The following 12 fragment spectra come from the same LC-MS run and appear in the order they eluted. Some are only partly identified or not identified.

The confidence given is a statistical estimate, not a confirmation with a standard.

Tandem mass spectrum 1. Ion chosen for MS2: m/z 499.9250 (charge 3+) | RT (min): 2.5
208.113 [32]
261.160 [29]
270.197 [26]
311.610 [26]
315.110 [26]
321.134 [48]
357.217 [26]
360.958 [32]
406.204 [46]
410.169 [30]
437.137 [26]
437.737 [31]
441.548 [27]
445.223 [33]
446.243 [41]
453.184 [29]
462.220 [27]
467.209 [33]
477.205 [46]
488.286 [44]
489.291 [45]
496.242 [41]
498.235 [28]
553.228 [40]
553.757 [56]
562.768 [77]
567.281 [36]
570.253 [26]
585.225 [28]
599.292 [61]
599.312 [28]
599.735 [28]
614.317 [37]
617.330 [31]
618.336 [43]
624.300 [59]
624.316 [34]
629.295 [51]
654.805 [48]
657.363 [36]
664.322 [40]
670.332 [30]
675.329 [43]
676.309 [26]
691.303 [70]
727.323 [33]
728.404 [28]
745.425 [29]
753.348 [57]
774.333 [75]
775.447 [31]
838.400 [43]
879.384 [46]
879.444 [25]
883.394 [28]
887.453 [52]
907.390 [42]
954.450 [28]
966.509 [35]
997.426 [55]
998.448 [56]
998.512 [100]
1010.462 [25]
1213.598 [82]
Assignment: SIT(-18.01)PDQEKENLNK
Conf.: unlikely
Also possible: S(-18.01)ITPDQEKENLNK [unlikely]; SITPD(-18.01)QEKENLNK [unlikely]; SITPDQE(-18.01)KENLNK [unlikely]
The peaks do not settle the modification site.
Annotation, assuming the first: y2 at 261.16 | y4 at 488.29 | y5 at 617.33 | y6 at 745.43 | y7^2+ at 437.74 | b5 at 496.24 | b6 at 624.30 | b7 at 753.35 | b10^2+ at 562.77 | y3-NH3 at 357.22 | y5-H2O at 599.31 | y6-NH3 at 728.40 | y10-NH3^2+ at 599.29 | b10-H2O^2+ at 553.76

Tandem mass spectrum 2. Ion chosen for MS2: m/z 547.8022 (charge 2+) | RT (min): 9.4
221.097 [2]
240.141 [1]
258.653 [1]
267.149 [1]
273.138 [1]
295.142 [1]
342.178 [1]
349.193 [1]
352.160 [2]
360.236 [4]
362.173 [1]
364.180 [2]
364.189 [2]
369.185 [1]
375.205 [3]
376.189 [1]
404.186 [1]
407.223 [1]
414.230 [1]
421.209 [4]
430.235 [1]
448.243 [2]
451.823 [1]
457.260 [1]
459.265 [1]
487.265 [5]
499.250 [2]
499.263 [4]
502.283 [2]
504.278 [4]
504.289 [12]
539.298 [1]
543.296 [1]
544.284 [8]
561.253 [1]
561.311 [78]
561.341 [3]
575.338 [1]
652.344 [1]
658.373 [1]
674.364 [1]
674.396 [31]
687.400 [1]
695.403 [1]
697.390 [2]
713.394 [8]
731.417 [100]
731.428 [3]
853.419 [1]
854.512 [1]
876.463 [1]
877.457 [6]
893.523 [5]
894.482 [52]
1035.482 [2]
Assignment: SLYGLGGSK(+57.02)R
Conf.: likely
Annotation: y2 at 360.24 | y4 at 504.29 | y5 at 561.31 | y6 at 674.40 | y7 at 731.42 | y8 at 894.48 | b3 at 364.19 | b4 at 421.21 | y4-NH3 at 487.27 | y5-H2O at 543.30 | y5-NH3 at 544.28 | y8-H2O at 876.46 | y8-NH3 at 877.46

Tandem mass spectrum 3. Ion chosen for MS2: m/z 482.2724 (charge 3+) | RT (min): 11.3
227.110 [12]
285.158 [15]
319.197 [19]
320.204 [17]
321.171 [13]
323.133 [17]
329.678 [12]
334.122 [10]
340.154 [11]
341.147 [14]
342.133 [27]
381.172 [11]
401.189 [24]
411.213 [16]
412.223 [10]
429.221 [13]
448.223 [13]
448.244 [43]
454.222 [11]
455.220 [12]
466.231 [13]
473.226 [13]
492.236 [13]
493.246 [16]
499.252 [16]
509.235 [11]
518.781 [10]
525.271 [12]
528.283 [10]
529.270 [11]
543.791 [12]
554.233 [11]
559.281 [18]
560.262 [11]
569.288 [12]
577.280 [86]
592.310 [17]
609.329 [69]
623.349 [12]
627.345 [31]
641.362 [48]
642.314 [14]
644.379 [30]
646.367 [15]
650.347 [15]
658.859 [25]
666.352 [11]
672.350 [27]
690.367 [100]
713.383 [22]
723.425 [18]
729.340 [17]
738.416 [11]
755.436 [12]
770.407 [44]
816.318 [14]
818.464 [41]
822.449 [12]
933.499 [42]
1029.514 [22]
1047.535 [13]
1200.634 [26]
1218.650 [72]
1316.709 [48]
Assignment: unassigned

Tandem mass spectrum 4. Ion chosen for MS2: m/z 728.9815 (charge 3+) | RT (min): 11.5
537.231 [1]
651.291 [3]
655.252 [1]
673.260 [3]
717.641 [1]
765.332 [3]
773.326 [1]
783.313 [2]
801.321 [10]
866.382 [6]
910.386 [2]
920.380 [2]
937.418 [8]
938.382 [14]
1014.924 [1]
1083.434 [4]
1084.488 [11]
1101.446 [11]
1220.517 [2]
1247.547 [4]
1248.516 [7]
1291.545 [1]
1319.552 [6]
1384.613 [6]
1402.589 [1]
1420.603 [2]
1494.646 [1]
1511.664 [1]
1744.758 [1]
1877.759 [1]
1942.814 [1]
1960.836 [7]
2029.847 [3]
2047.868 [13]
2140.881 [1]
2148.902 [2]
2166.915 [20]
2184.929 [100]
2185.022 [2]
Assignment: HSSE(+14.02)TM(+15.99)QHYFAANC(+57.02)TTNR
Conf.: unlikely
Annotation: y5 at 651.29 | y6 at 765.33 | y16 at 1960.84 | y17 at 2047.87 | b12 at 1420.60 | y16-H2O at 1942.81 | y17-H2O at 2029.85 | b12-H2O at 1402.59 | precursor at 2184.93

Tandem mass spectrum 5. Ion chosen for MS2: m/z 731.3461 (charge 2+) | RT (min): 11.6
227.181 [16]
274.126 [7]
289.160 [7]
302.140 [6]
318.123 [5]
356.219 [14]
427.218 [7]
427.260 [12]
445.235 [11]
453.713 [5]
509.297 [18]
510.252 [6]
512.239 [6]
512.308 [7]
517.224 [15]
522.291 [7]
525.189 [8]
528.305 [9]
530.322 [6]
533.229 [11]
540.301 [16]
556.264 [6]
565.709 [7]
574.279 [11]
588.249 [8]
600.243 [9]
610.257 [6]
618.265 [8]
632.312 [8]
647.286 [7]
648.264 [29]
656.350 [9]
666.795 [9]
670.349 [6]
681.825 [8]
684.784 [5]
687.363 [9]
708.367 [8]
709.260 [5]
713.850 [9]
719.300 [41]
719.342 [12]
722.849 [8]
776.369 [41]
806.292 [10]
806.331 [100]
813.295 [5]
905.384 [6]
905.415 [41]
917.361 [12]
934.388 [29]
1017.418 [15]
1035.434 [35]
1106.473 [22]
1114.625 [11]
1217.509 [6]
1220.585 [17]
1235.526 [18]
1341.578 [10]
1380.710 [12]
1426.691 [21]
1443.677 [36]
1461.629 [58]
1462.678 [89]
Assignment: LLEATQSADEN(+0.98)NR
Conf.: likely
Also possible: LLEATQSADENN(+0.98)R [unlikely]
The peaks do not settle the modification site.
Annotation, assuming the first: y2 at 289.16 | y4 at 533.23 | y5 at 648.26 | y6 at 719.30 | y7 at 806.33 | y8 at 934.39 | y9 at 1035.43 | y10 at 1106.47 | y11 at 1235.53 | y11^2+ at 618.27 | b3 at 356.22 | b4 at 427.26 | b5 at 528.31 | b6 at 656.35 | y8-NH3 at 917.36 | y9-H2O at 1017.42 | y11-H2O at 1217.51

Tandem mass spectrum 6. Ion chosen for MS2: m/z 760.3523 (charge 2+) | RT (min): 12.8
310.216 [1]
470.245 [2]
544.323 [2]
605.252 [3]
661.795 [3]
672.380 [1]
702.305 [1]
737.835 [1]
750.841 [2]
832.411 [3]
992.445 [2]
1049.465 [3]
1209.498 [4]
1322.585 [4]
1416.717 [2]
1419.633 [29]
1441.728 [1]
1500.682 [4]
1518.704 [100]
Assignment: VPLC(+57.02)GC(+57.02)C(+57.02)QQQIR selected as M+1
Conf.: confident
Annotation: y4 at 544.32 | y5 at 672.38 | y6 at 832.41 | y7 at 992.45 | y8 at 1049.47 | y9 at 1209.50 | y9^2+ at 605.25 | y10 at 1322.59 | y10^2+ at 661.80 | y11 at 1419.63 | b3 at 310.22 | b4 at 470.25 | precursor at 1518.70

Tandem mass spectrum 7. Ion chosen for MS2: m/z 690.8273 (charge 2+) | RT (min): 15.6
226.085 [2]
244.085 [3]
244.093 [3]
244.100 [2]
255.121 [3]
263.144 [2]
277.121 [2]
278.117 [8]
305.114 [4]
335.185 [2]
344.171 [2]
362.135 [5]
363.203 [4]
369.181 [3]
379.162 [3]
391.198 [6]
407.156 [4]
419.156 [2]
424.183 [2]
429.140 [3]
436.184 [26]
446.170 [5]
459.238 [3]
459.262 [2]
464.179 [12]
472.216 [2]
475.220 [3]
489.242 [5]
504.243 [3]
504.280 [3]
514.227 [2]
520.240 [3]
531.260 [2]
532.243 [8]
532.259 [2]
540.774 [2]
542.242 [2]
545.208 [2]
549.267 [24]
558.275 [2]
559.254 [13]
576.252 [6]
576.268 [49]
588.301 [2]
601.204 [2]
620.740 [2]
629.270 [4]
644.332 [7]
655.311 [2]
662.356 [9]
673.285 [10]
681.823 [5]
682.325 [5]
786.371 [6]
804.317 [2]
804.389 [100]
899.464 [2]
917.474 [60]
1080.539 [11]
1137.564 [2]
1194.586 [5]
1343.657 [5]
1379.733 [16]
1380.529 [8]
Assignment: GEGGYLIN(+0.98)SQGER
Conf.: confident
Annotation: y4 at 489.24 | y5 at 576.27 | y7 at 804.39 | y8 at 917.47 | y8^2+ at 459.24 | y9 at 1080.54 | y9^2+ at 540.77 | y10 at 1137.56 | y11 at 1194.59 | b3 at 244.09 | b5 at 464.18 | y4-NH3 at 472.22 | y5-H2O at 558.28 | y6-H2O at 673.29 | y7-H2O at 786.37 | y8-H2O at 899.46 | y9-NH3^2+ at 532.26 | b3-H2O at 226.09 | b5-H2O at 446.17 | b6-H2O at 559.25 | a5 at 436.18 | precursor-H2O^2+ at 681.82 | precursor-NH3^2+ at 682.33 | internal GGY at 278.12 | internal GGYL at 391.20 | internal EGGY at 407.16

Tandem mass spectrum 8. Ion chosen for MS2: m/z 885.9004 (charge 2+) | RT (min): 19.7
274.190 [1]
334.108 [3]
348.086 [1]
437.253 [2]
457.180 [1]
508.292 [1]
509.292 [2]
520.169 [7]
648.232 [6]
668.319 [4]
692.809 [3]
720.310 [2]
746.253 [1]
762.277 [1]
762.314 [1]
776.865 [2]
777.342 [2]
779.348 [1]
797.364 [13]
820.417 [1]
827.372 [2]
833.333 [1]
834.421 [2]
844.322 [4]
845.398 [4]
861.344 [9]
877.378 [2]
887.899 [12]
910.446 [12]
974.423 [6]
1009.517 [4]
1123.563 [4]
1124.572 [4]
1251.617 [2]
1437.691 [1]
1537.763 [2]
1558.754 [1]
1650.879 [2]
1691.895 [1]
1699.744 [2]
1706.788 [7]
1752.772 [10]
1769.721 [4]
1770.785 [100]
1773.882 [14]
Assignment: AM(+15.99)N(+0.98)GEQNVIEC(+57.02)AYVR
Conf.: confident
Annotation: y2 at 274.19 | y3 at 437.25 | y4 at 508.29 | y5 at 668.32 | y6 at 797.36 | y7 at 910.45 | y8 at 1009.52 | y9 at 1123.56 | y10 at 1251.62 | y12 at 1437.69 | y13^2+ at 776.87 | y14 at 1699.74 | b3 at 334.11 | b5 at 520.17 | b6 at 648.23 | b7 at 762.28 | b8 at 861.34 | b9 at 974.42 | y6-H2O at 779.35 | b8-NH3 at 844.32 | precursor-NH3^2+ at 877.38 | precursor at 1770.79 | y9 isotope at 1124.57

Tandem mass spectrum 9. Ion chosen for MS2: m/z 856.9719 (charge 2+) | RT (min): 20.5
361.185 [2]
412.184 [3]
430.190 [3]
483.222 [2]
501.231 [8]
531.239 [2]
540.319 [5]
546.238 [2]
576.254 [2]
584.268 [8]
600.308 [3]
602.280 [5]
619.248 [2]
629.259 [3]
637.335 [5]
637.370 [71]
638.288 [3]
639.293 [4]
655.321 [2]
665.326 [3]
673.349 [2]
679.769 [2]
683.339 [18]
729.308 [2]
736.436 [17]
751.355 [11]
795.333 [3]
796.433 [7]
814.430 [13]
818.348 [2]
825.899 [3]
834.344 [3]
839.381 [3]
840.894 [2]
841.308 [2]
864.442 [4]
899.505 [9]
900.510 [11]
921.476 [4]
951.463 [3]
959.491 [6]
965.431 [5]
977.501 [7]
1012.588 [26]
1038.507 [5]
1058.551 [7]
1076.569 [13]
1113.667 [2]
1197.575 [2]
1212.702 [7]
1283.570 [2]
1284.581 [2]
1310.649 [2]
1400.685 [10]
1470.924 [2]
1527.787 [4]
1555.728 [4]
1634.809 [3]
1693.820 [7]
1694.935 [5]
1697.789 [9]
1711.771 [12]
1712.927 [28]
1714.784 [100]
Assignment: no peptide assigned

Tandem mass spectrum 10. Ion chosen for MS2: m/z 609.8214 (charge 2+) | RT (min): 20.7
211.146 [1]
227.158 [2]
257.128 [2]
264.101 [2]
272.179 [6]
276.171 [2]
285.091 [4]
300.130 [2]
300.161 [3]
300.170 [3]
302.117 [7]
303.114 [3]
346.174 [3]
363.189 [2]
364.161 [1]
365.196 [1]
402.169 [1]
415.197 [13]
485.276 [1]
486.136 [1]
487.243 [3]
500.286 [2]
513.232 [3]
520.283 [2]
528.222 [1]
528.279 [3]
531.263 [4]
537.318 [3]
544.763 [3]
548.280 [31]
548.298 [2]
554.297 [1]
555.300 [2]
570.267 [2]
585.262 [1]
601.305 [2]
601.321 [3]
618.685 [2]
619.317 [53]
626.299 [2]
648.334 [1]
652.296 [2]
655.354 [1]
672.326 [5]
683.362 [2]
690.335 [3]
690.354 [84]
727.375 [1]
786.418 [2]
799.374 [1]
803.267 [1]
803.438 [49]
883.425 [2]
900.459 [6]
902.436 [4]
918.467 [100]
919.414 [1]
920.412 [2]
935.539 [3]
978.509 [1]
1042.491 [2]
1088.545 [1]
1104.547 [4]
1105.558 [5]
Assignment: LWDLAAGQSTR selected as M+1
Conf.: confident
Annotation: y5 at 548.28 | y6 at 619.32 | y7 at 690.35 | y8 at 803.44 | y9 at 918.47 | y10 at 1104.55 | b2 at 300.17 | b3 at 415.20 | b4 at 528.28 | b7 at 727.38 | y3-NH3 at 346.17 | y6-H2O at 601.31 | y8-NH3 at 786.42 | y9-H2O at 900.46 | a2 at 272.18 | a4 at 500.29 | y10 isotope at 1105.56

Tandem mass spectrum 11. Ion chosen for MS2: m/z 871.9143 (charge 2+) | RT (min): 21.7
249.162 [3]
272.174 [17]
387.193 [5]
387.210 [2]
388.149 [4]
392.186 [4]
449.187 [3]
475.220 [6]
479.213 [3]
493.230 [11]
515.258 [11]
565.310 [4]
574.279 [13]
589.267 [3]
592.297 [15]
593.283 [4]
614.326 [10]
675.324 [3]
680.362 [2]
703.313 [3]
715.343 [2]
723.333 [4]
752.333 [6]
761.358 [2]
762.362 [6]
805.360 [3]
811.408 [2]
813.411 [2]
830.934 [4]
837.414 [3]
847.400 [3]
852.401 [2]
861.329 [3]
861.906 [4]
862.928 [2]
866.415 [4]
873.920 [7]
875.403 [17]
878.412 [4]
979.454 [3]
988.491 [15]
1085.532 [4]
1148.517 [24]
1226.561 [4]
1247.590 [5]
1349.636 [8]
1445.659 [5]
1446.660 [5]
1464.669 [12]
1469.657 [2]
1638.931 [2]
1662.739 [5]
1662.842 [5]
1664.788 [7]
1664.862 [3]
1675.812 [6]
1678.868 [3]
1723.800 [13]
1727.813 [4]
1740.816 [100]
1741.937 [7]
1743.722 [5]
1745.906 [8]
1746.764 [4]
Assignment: YLDTVC(+57.02)LNM(+15.99)VQDPR selected as M+3
Conf.: confident
Annotation: y2 at 272.17 | y3 at 387.19 | y4 at 515.26 | y5 at 614.33 | y6 at 761.36 | y7 at 875.40 | y8 at 988.49 | y9 at 1148.52 | y10 at 1247.59 | b3 at 392.19 | b4 at 493.23 | b5 at 592.30 | b6 at 752.33 | b8 at 979.45 | y7-CH4SO at 811.41 | y12-H2O at 1445.66 | y12-H2O^2+ at 723.33 | b4-H2O at 475.22 | b5-H2O at 574.28 | b7-H2O at 847.40 | a2 at 249.16 | precursor-NH3^2+ at 861.91 | y6 isotope at 762.36 | y12-H2O isotope at 1446.66

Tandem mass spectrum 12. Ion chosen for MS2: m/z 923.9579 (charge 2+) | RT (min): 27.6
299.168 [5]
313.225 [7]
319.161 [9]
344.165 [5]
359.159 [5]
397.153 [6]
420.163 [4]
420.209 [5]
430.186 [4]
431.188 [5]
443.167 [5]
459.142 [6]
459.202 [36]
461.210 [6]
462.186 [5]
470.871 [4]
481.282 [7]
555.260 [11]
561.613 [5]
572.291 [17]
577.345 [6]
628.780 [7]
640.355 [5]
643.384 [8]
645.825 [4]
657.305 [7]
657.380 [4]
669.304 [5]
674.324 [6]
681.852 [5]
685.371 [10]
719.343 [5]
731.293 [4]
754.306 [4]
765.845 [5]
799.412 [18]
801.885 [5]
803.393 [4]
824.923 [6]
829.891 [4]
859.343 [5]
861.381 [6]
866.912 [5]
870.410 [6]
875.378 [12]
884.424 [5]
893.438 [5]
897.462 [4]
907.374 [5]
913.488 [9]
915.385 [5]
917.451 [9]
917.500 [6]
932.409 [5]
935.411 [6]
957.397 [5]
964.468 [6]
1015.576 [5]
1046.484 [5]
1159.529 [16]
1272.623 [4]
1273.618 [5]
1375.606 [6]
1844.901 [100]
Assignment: LC(+57.02)NAILNLGYEYTDGK selected as M+3
Conf.: confident
Annotation: y3 at 319.16 | y4 at 420.21 | y7 at 875.38 | y8 at 932.41 | y10 at 1159.53 | y11 at 1272.62 | b4 at 459.20 | b5 at 572.29 | b6 at 685.37 | b7 at 799.41 | b5-NH3 at 555.26 | a6 at 657.38 | y11 isotope at 1273.62

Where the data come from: For digestion, trypsin was used. Instrument: timsTOF Pro.